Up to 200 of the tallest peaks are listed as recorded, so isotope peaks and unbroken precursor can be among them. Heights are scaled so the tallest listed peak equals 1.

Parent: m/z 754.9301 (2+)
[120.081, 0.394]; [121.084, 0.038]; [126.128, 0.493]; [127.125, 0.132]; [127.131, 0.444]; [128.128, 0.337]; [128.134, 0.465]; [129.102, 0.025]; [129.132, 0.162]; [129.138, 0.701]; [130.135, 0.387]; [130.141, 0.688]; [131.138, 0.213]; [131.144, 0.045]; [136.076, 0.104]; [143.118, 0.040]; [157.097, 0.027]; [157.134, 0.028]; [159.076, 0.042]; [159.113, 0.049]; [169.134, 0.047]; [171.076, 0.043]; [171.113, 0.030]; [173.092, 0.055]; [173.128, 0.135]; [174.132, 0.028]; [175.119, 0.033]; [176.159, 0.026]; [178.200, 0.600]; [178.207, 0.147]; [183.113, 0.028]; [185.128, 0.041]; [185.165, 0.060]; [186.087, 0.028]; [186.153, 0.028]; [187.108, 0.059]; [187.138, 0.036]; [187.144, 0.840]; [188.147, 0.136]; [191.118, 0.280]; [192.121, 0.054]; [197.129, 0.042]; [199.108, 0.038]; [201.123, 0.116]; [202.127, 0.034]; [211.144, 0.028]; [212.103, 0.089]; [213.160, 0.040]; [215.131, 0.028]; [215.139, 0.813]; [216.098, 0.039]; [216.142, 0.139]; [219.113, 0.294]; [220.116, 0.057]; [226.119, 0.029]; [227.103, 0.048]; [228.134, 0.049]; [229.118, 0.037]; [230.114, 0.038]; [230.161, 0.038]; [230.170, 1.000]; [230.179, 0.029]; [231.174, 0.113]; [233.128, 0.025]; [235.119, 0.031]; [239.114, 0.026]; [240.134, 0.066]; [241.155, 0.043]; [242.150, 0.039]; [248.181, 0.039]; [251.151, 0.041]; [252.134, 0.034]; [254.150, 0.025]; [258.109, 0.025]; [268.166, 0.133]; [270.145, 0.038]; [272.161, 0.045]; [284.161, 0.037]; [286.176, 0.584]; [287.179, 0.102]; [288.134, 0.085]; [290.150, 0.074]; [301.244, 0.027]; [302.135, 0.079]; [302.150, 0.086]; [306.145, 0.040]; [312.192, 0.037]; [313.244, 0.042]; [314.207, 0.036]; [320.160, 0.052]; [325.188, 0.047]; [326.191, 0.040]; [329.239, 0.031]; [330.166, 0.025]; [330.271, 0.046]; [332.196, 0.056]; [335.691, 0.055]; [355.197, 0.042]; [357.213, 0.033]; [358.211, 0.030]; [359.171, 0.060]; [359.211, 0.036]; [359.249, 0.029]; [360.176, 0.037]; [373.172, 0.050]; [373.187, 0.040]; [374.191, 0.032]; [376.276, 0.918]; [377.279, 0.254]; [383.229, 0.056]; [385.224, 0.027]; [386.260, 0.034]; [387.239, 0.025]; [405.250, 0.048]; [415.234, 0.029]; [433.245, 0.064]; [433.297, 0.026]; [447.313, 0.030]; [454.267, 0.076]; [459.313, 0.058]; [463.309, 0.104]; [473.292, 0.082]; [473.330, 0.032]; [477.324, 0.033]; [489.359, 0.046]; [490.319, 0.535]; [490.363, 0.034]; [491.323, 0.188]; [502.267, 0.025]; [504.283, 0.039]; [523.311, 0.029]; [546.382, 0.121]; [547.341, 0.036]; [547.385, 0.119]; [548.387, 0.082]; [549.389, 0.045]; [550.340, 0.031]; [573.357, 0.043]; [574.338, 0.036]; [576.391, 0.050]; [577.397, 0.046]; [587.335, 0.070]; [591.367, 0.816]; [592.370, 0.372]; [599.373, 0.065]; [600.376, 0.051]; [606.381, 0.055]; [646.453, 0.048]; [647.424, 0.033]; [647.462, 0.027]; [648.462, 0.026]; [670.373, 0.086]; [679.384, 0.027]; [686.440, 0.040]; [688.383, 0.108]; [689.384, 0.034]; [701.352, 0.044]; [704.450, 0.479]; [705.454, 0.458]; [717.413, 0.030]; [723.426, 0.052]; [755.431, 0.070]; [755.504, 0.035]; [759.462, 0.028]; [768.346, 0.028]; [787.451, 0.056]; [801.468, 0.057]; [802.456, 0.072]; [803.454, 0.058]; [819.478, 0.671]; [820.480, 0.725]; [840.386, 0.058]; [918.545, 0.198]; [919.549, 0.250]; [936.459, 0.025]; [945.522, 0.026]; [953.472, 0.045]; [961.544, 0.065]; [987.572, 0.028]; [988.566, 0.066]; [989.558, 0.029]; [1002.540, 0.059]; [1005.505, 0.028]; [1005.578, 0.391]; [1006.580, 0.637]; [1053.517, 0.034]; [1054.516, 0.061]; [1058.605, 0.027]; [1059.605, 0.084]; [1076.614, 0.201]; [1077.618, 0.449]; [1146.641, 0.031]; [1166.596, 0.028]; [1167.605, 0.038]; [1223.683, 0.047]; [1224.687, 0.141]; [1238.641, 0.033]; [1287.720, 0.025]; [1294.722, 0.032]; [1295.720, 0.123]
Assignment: TLAFASVDLTNK[TMT6plex]
ID confidence: high, 99%
Mods: a TMT 6/10/11-plex tag on K12 | Chemical formula: C65[13C]4H114N15[15N]O21 | Backbone bonds with an ion: 10 of 11 | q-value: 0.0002 | From protein: Acyl-coenzyme A thioesterase 13 (Acot13, Q9CQR4) | Species: Mus musculus | Observed mass: 1507.846 Da | Residues the ladder does not order: T1-L2
Fragment assignments:
m/z 120.08: imm. F
m/z 121.08: imm. F M+1
m/z 126.13: tag reporter
m/z 127.13: tag reporter
m/z 127.13: tag reporter
m/z 128.13: tag reporter
m/z 128.13: tag reporter
m/z 129.13: tag reporter
m/z 129.14: tag reporter
m/z 130.14: tag reporter
m/z 130.14: tag reporter
m/z 131.14: tag reporter
m/z 131.14: tag reporter
m/z 157.13: LA-CO internal
m/z 159.08: AS internal
m/z 159.11: SV-CO internal
m/z 185.13: LA internal
m/z 187.11: SV internal
m/z 187.14: a2
m/z 188.15: a2 M+1
m/z 191.12: AF-CO internal
m/z 192.12: AF-CO internal M+1
m/z 197.13: b2-H2O
m/z 201.12: DL-CO internal
m/z 202.13: DL-CO internal M+1
m/z 215.14: b2
m/z 216.10: TN internal
m/z 216.14: b2 M+1
m/z 219.11: AF internal
m/z 220.12: AF internal M+1
m/z 229.12: DL internal
m/z 230.17: whole tag
m/z 231.17: whole tag M+1
m/z 268.17: b3-H2O
m/z 286.18: b3
m/z 287.18: b3 M+1
m/z 288.13: FAS-H2O internal
m/z 290.15: AFA internal
m/z 302.14: SVD internal
m/z 306.15: FAS internal
m/z 330.17: DLT internal
m/z 332.20: LAF internal
m/z 359.25: y1-NH3
m/z 373.17: ASVD internal
m/z 376.28: y1
m/z 377.28: y1 M+1
m/z 405.25: a4
m/z 415.23: b4-H2O
m/z 433.25: b4
m/z 473.29: y2-NH3
m/z 490.32: y2
m/z 491.32: y2 M+1
m/z 504.28: b5
m/z 573.36: y3-H2O
m/z 574.34: y3-NH3
m/z 591.37: y3
m/z 592.37: y3 M+1
m/z 686.44: y4-H2O
m/z 704.45: y4
m/z 801.47: y5-H2O
m/z 802.46: y5-NH3
m/z 803.45: y5-NH3 M+1
m/z 819.48: y5
m/z 918.55: y6
m/z 987.57: y7-H2O
m/z 1005.58: y7
m/z 1058.61: y8-H2O
m/z 1076.61: y8
m/z 1223.68: y9
m/z 1294.72: y10

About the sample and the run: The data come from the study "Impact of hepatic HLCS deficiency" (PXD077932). The sample derives from Mus musculus. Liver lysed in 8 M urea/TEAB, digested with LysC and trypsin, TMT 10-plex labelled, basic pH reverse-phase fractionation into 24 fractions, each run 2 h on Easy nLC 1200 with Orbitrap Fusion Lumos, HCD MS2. Experimental condition: run type: fraction series; material: liver; genotype: Hlcs floxed; time: 24 h fasted; tmt mix: eGFP-injected control and iCre-injected Hlcs liver knockout; fraction: 2. Protease for the digest: trypsin. MS2 spectra: HCD, acquired on Orbitrap Fusion Lumos.